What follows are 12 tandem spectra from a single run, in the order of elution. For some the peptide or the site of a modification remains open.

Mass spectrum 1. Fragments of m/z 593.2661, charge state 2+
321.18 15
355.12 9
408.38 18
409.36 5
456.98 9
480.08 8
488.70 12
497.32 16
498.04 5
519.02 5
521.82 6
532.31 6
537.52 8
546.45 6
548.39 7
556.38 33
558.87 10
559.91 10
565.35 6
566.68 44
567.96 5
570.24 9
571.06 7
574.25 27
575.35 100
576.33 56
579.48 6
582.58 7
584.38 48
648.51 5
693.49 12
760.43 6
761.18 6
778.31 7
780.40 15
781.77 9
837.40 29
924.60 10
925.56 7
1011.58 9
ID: SSSSGSVGESSSK [very strong]
Mods: none
Intensity explained: 37%
Matched peaks:
m/z 321.18: y_3 or a_4
m/z 408.38: y_4
m/z 409.36: y_4 M+1
m/z 497.32: y_11-H2O++
m/z 537.52: y_5
m/z 574.25: b_7-H2O
m/z 584.38: p-H2O++
m/z 693.49: y_7
m/z 760.43: b_9-H2O
m/z 778.31: b_9
m/z 780.40: y_8
m/z 837.40: y_9
m/z 924.60: y_10
m/z 925.56: y_10 M+1
m/z 1011.58: y_11

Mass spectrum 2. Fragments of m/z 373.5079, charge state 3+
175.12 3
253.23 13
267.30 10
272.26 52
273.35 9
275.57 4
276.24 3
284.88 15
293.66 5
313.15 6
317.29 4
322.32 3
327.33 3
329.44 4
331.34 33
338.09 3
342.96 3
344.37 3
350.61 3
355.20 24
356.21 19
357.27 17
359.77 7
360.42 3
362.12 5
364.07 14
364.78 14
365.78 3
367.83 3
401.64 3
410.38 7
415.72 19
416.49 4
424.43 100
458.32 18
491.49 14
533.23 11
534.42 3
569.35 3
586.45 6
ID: HGNSHQGEPR [strong]
Mods: none
Intensity explained: 57%
Matched peaks:
m/z 175.12: y_1
m/z 267.30: b_5++
m/z 272.26: y_2
m/z 284.88: y_5-H2O++
m/z 331.34: b_6++
m/z 359.77: b_7++
m/z 424.43: b_8++
m/z 458.32: y_4
m/z 491.49: y_9++
m/z 533.23: b_5
m/z 534.42: b_5 M+1
m/z 586.45: y_5

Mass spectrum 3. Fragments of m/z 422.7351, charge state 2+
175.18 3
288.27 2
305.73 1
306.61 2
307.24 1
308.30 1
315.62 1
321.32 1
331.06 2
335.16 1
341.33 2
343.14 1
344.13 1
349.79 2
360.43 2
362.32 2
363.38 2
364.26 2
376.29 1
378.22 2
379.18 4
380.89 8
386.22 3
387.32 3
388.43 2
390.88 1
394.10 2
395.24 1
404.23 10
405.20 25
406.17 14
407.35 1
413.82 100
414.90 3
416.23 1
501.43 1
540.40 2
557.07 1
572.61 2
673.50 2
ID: NGNTAVLR [very weak]
Matched peaks:
m/z 175.18: y_1
m/z 413.82: p-H2O++
m/z 673.50: y_6

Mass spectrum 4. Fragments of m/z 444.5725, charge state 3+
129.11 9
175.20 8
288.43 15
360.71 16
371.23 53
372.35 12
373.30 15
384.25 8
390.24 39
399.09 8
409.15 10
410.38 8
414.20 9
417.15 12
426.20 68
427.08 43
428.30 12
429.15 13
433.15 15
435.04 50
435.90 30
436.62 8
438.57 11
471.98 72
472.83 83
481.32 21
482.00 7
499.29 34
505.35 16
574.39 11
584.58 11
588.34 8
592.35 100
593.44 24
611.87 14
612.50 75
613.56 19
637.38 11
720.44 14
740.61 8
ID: RVDQLKSDQSR [very strong]
Mods: none
Intensity explained: 56%
Matched peaks:
m/z 129.11: a_1
m/z 175.20: y_1
m/z 360.71: y_6++
m/z 371.23: b_3
m/z 372.35: b_3 M+1
m/z 390.24: y_3
m/z 414.20: b_7++
m/z 417.15: y_7++
m/z 438.57: p-H2O+++
m/z 471.98: b_8++
m/z 481.32: y_8++ or b_4-H2O
m/z 499.29: b_4
m/z 505.35: y_4
m/z 588.34: y_10++
m/z 592.35: y_5
m/z 593.44: y_5 M+1
m/z 612.50: b_5
m/z 613.56: b_5 M+1
m/z 720.44: y_6
m/z 740.61: b_6

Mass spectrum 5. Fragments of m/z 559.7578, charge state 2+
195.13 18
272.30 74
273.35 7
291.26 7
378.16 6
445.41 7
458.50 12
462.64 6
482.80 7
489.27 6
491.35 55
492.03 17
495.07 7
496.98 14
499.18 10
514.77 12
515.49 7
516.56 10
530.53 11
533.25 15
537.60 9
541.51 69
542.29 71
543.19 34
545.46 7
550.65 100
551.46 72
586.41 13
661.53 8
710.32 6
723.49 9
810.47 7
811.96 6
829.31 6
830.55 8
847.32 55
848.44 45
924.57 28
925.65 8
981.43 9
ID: HGNSHQGEPR [very strong]
Mods: none
Intensity explained: 51%
Matched peaks:
m/z 195.13: b_2
m/z 272.30: y_2
m/z 291.26: b_3-H2O
m/z 378.16: b_4-H2O
m/z 458.50: y_4
m/z 491.35: y_9++
m/z 515.49: b_5-H2O
m/z 533.25: b_5
m/z 550.65: p-H2O++
m/z 586.41: y_5
m/z 661.53: b_6
m/z 723.49: y_6
m/z 810.47: y_7
m/z 829.31: b_8-H2O
m/z 830.55: b_8-NH3
m/z 847.32: b_8
m/z 924.57: y_8
m/z 925.65: y_8 M+1
m/z 981.43: y_9

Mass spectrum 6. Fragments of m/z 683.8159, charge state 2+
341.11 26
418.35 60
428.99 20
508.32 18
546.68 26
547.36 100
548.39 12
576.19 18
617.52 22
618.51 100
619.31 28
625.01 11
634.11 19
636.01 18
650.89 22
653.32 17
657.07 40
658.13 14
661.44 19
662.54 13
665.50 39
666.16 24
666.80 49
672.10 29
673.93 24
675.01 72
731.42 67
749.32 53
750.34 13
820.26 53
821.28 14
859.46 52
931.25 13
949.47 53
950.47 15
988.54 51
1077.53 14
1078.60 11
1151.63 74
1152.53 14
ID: unidentified

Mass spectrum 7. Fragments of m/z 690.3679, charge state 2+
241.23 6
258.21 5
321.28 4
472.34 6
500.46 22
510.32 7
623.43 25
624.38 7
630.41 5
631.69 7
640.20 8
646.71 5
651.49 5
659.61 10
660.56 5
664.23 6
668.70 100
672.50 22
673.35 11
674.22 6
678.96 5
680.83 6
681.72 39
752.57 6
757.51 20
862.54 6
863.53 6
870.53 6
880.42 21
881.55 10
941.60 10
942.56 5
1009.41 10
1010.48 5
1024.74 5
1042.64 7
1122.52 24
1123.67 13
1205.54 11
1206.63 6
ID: TRLEQEIATYR [very strong]
Mods: none
Intensity explained: 61%
Matched peaks:
m/z 241.23: b_2-NH3
m/z 258.21: b_2
m/z 321.28: y_2-NH3
m/z 472.34: a_4
m/z 500.46: b_4
m/z 510.32: y_4
m/z 623.43: y_5
m/z 624.38: y_5 M+1
m/z 640.20: y_10++
m/z 681.72: p-H2O++
m/z 752.57: y_6
m/z 757.51: b_6
m/z 862.54: y_7-H2O
m/z 863.53: y_7-NH3
m/z 870.53: b_7
m/z 880.42: y_7
m/z 881.55: y_7 M+1
m/z 941.60: b_8
m/z 942.56: b_8 M+1
m/z 1009.41: y_8
m/z 1010.48: y_8 M+1
m/z 1024.74: b_9-H2O
m/z 1042.64: b_9
m/z 1122.52: y_9
m/z 1123.67: y_9 M+1
m/z 1205.54: b_10
m/z 1206.63: b_10 M+1

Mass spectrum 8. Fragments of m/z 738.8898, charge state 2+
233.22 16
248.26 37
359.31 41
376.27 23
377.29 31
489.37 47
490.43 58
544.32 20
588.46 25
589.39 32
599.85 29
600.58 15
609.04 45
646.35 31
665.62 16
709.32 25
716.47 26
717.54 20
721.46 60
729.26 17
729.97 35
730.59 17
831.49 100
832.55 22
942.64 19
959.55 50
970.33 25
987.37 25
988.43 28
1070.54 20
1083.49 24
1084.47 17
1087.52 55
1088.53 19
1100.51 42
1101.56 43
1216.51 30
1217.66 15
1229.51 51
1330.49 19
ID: FLEQQNQVLETK [very strong]
Mods: none
Intensity explained: 71%
Matched peaks:
m/z 233.22: a_2
m/z 248.26: y_2
m/z 359.31: y_6++
m/z 377.29: y_3
m/z 490.43: y_4
m/z 544.32: y_9++
m/z 589.39: y_5
m/z 599.85: y_10-H2O++
m/z 609.04: y_10++
m/z 646.35: b_5
m/z 665.62: y_11++
m/z 729.97: p-H2O++
m/z 831.49: y_7
m/z 832.55: y_7 M+1
m/z 942.64: y_8-NH3
m/z 959.55: y_8
m/z 987.37: b_8
m/z 1070.54: y_9-NH3
m/z 1083.49: b_9-NH3
m/z 1084.47: b_9-NH3 M+1
m/z 1087.52: y_9
m/z 1088.53: y_9 M+1
m/z 1100.51: b_9
m/z 1216.51: y_10
m/z 1217.66: y_10 M+1
m/z 1229.51: b_10
m/z 1330.49: b_11

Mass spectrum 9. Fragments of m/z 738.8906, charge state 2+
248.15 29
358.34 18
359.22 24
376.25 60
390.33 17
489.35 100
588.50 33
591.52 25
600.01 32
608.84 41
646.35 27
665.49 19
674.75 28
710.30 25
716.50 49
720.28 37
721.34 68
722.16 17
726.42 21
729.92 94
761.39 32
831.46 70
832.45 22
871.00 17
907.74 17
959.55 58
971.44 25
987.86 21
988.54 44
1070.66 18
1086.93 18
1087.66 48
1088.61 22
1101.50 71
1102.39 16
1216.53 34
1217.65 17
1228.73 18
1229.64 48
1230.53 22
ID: FLEQQNQVLETK [very strong]
Mods: none
Intensity explained: 43%
Matched peaks:
m/z 248.15: y_2
m/z 359.22: y_3-H2O or y_6++
m/z 390.33: b_3
m/z 608.84: y_10++
m/z 646.35: b_5
m/z 665.49: y_11++
m/z 729.92: p-H2O++
m/z 831.46: y_7
m/z 832.45: y_7 M+1
m/z 959.55: y_8
m/z 1070.66: y_9-NH3
m/z 1087.66: y_9
m/z 1088.61: y_9 M+1
m/z 1216.53: y_10
m/z 1217.65: y_10 M+1
m/z 1229.64: b_10
m/z 1230.53: b_10 M+1

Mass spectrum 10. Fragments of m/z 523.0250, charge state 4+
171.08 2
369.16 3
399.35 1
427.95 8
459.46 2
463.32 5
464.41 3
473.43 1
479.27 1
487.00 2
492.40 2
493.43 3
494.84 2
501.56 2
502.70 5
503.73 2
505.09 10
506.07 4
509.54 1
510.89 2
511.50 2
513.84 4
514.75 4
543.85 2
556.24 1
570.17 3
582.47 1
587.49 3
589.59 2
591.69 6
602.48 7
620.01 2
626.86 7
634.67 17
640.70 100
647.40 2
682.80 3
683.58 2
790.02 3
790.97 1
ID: unknown

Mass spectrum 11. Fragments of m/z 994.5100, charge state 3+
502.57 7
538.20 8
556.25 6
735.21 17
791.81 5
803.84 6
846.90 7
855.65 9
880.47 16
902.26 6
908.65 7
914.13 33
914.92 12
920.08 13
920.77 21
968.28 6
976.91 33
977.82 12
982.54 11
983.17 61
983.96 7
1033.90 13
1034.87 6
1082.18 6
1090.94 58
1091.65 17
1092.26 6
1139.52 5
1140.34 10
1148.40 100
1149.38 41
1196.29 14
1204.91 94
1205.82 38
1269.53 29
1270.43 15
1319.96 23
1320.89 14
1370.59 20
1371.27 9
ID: ELTTEIDNNIEQISSYKSEITELRR [very strong]
Mods: none
Intensity explained: 58%
Matched peaks:
m/z 502.57: y_8++
m/z 735.21: y_12++
m/z 855.65: y_14++
m/z 880.47: y_22+++
m/z 914.13: y_23+++
m/z 920.08: y_15++
m/z 976.91: y_16++
m/z 1033.90: y_17++ or b_18++
m/z 1090.94: y_18++
m/z 1148.40: y_19++
m/z 1196.29: b_21-H2O++ or y_20-NH3++
m/z 1204.91: y_20++
m/z 1269.53: b_22++ or y_21++
m/z 1319.96: y_22++
m/z 1370.59: y_23++

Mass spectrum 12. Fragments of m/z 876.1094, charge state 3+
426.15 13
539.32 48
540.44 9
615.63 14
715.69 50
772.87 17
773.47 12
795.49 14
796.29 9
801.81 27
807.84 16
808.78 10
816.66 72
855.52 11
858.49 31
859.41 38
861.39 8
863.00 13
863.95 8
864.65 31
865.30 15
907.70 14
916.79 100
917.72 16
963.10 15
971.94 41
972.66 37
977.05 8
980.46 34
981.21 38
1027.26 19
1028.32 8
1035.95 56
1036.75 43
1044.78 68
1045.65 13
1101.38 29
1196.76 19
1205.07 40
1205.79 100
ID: [-17.0265]-QISNLQQSISDAEQRGENALKDAK [strong]
Mods: cyclisation to pyroglutamate on the N-terminus
Intensity explained: 49%
Matched peaks:
m/z 426.15: b_4
m/z 539.32: b_5
m/z 540.44: b_5 M+1
m/z 615.63: y_11++
m/z 715.69: y_13++
m/z 772.87: y_14++
m/z 795.49: b_7
m/z 796.29: b_7 M+1
m/z 816.66: y_15++
m/z 861.39: b_16-NH3++ or b_16-H2O++
m/z 865.30: b_8-NH3
m/z 907.70: y_17-H2O++
m/z 916.79: y_17++
m/z 980.46: y_18++
m/z 1027.26: b_19++
m/z 1044.78: y_19++
m/z 1101.38: y_20++ or y_10
m/z 1205.07: b_22++

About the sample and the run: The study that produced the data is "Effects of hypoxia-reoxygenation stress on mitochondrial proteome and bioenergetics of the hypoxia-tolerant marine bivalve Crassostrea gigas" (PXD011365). The sample derives from Magallana gigas. Sample details: material: gill mitochondria. Protein cleavage by trypsin. Fragmentation technique: CID. Low-resolution MS/MS; allow 0.5 m/z on fragment masses.